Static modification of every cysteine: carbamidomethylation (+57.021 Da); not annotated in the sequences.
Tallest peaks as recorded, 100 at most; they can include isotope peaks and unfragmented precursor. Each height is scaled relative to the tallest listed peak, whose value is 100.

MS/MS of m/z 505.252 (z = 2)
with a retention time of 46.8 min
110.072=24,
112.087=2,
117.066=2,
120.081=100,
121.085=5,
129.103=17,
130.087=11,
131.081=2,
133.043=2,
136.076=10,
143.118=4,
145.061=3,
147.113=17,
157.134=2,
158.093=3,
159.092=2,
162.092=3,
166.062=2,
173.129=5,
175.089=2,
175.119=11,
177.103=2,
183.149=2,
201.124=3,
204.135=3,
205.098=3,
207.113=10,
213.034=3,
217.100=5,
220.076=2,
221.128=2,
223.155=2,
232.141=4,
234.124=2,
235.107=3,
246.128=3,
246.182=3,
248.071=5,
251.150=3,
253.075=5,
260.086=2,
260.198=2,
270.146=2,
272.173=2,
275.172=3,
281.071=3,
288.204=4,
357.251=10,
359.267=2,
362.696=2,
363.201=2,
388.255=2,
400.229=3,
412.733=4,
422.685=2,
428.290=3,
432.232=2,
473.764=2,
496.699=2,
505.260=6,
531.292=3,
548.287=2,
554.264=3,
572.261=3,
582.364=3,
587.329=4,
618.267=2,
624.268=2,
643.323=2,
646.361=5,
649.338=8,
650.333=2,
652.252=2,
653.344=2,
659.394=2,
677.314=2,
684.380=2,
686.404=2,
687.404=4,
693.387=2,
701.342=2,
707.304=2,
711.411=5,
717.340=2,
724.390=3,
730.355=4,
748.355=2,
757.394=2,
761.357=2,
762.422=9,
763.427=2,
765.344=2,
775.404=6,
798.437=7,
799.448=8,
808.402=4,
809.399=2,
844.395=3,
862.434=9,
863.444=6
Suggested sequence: FSEAM[+15.9949]APLK
Estimated confidence: fairly high, 90%
Other contenders: -
Chemical formula: C45H72N10O14S | Calculated mass: 1008.4950 Da | Intensity explained: 48% | Backbone bonds with an ion: 7 of 8 | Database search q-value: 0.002 | Protein: Trifunctional purine biosynthetic protein adenosine-3 (A0A8R1WJ54) | Order taken from the database: A4-M5
Ions assigned: 147.113 is y_1+ +K | 260.198 is y_2+ +L | 357.251 is y_3+ +P | 428.290 is y_4+ +A | 646.361 is y_6+ +AM[+15.9949] | 775.404 is y_7+ +E | 862.434 is y_8+ +S | 235.107 is b_2+ +FS | 129.103 is y_1-H2O+ | 130.087 is y_1-NH3+ | 582.364 is y_6-CH4SO+ | 711.411 is y_7-CH4SO+ | 757.394 is y_7-H2O+ | 798.437 is y_8-CH4SO+ | 217.100 is b_2-H2O+ | 207.113 is a_2+ | 505.260 is precursor++ | 120.081 is immonium F | 121.085 is immonium F isotope | 863.444 is y_8+ isotope

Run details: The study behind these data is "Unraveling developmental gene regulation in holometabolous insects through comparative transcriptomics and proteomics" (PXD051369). Sample: Bombyx mori. The sample: material: whole animal; time: pupa, day 3 post-pupation; stage: pupa. The peptides come from proteins digested with trypsin. The spectra come from Orbitrap Exploris 480, and fragmentation was by HCD.